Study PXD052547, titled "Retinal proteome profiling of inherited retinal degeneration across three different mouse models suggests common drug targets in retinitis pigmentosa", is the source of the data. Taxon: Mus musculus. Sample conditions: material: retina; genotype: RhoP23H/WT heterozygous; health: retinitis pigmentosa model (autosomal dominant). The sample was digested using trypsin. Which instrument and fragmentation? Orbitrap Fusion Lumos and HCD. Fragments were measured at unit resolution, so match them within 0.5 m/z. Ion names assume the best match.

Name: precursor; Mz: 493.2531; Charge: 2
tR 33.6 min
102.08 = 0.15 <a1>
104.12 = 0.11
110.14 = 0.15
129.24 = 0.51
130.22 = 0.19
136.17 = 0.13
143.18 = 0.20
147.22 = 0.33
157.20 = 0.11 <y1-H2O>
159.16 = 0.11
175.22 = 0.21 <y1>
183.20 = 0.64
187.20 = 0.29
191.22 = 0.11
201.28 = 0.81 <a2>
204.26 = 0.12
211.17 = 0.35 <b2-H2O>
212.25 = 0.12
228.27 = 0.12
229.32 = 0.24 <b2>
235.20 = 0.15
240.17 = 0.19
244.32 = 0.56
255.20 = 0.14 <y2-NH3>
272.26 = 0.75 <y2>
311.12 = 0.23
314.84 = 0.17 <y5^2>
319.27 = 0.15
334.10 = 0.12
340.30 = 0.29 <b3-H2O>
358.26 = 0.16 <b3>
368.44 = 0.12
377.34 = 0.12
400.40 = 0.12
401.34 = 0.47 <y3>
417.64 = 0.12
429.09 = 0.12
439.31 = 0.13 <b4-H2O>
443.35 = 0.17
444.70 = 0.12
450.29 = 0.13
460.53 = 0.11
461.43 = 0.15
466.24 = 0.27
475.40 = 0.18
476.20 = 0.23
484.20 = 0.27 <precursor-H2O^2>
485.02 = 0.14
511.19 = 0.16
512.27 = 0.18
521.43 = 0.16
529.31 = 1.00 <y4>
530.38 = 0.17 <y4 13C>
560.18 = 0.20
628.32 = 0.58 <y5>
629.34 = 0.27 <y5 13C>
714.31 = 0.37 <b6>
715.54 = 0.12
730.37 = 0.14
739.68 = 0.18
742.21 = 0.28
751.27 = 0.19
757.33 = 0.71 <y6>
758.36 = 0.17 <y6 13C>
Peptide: EVEVQEPR
Confidence: almost certain, 99%
Elemental formula: C41H68N12O16
Precursor error: +4.1 ppm
Matched intensity: 48%
Bond coverage: 6 of 7
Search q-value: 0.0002
Stretches of unproven order: E1-V2